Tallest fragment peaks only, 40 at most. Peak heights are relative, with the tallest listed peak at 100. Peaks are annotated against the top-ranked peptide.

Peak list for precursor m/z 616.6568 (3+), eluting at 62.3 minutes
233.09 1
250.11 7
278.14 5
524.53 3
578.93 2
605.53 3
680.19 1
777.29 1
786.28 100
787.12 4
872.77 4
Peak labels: [(250.11, "a2"), (278.14, "b2"), (524.53, "y14+++"), (786.28, "y14++")]
Top candidate: NYPDNPLFKPSSLLDK (confidence 0.60)
Measured neutral mass: 1846.949 Da

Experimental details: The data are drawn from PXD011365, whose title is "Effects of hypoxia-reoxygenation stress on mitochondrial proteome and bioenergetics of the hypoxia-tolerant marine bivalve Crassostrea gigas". Organism of origin: Magallana gigas. Recorded for this sample: material: gill mitochondria. Protease used: trypsin. Fragmentation | CID. Low-resolution MS/MS; allow 0.5 m/z on fragment masses.